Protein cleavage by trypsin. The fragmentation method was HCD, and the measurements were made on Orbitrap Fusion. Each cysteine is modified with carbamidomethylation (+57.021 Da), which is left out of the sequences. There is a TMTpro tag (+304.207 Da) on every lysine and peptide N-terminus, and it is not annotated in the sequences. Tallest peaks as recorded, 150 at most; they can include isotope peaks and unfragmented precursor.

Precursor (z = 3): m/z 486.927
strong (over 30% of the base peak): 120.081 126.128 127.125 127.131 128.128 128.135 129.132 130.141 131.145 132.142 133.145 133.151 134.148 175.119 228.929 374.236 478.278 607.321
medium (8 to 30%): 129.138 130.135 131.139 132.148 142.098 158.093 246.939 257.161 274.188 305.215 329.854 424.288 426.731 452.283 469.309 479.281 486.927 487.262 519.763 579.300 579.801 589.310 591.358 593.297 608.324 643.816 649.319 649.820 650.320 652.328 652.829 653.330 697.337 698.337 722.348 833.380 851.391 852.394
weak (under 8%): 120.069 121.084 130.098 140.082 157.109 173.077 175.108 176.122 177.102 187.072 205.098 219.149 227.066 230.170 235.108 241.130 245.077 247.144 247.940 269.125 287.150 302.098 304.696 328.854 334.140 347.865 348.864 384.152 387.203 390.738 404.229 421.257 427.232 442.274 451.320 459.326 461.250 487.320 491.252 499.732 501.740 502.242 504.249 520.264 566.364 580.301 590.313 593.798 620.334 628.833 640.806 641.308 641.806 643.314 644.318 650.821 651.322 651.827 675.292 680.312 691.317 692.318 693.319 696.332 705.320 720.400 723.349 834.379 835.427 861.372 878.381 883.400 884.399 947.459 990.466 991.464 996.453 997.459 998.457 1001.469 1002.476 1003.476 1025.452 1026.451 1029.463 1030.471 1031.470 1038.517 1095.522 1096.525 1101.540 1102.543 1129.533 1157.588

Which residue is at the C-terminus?
The residue is arginine (R).

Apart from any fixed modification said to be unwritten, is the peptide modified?
No.

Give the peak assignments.
120.08 is immonium F, 121.08 is immonium F 13C, 126.13 is reporter ion, 127.13 is reporter ion, 127.13 is reporter ion, 128.13 is reporter ion, 128.14 is reporter ion, 129.13 is reporter ion, 129.14 is reporter ion, 130.14 is reporter ion, 130.14 is reporter ion, 131.14 is reporter ion, 131.15 is reporter ion, 132.14 is reporter ion, 132.15 is reporter ion, 133.15 is reporter ion, 133.15 is reporter ion, 134.15 is reporter ion, 157.11 is y_1-18, 158.09 is y_1-17, 175.12 is y_1, 176.12 is y_1 13C, 177.10 is int(GF-28), 187.07 is int(EG), 205.10 is int(GF), 219.15 is int(FV-28), 227.07 is int(ED-18), 245.08 is int(ED), 247.14 is int(FV), 257.16 is y_2-17, 274.19 is y_2, 302.10 is int(DEG), 304.70 is b_2^2+, 305.22 is cleaved tag, 334.14 is int(EGF), 404.23 is y_3-17, 421.26 is y_3, 424.29 is a_1, 426.73 is b_4^2+, 427.23 is b_4^2+ 13C, 452.28 is b_1, 461.25 is y_4-17, 478.28 is y_4, 479.28 is y_4 13C, 486.93 is precursor^3+, 487.26 is precursor^3+ 13C, 491.25 is b_5^2+, 504.25 is y_8^2+, 519.76 is b_6^2+, 520.26 is b_6^2+ 13C, 589.31 is y_5-18, 590.31 is y_5-18 13C, 591.36 is b_2-17, 593.30 is b_7^2+, 593.80 is b_7^2+ 13C, 607.32 is y_5, 608.32 is y_5 13C, 705.32 is y_6-17, 720.40 is b_3-17, 722.35 is y_6, 723.35 is y_6 13C, 833.38 is y_7-18, 834.38 is y_7-18 13C, 835.43 is b_4-17, 851.39 is y_7, 852.39 is y_7 13C, 990.47 is y_8-17, 991.46 is y_8-17 13C, 1038.52 is b_6

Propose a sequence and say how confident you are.
  FREDEGFVR, 99%

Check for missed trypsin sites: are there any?
1 in total, after R2.